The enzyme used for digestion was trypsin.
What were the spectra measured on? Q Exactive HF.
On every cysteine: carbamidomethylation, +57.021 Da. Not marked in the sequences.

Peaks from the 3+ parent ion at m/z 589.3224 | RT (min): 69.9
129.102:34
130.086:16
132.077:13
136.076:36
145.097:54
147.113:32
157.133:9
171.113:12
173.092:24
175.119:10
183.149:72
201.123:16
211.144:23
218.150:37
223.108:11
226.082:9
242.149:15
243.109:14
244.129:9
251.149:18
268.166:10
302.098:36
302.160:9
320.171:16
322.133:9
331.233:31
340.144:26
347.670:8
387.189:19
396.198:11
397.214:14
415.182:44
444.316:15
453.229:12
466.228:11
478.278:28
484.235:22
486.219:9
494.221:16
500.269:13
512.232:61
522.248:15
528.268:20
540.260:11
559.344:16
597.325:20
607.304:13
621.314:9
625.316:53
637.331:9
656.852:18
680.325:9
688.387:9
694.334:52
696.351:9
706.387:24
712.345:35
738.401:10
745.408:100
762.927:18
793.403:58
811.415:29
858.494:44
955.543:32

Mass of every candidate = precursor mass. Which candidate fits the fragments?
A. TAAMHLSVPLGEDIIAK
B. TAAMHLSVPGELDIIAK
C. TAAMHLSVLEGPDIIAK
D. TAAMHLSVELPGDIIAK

TAAMHLSVPLGEDIIAK, listed as A. b and y ions with a match: 16 for A, 14 for B, 13 for C and 13 for D.

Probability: 99%
Assigned peaks:
129.102 → y_1-H2O
130.086 → y_1-NH3
145.097 → a_2
147.113 → y_1
171.113 → LG internal
173.092 → b_2
183.149 → PL-CO internal
201.123 → y_2-NH3
211.144 → PL internal
218.150 → y_2
244.129 → b_3
251.149 → HL internal
268.166 → PLG internal
302.098 → GED internal
331.233 → y_3
340.144 → AMH internal
347.670 → b_7-H2O++
415.182 → LGED internal
444.316 → y_4
453.229 → AMHL internal
478.278 → y_9++
484.235 → a_5
494.221 → b_5-H2O
512.232 → b_5
559.344 → y_5
607.304 → b_6-H2O
625.316 → b_6
688.387 → y_6
694.334 → b_7-H2O
712.345 → b_7
745.408 → y_7
793.403 → b_8-H2O
811.415 → b_8
858.494 → y_8
955.543 → y_9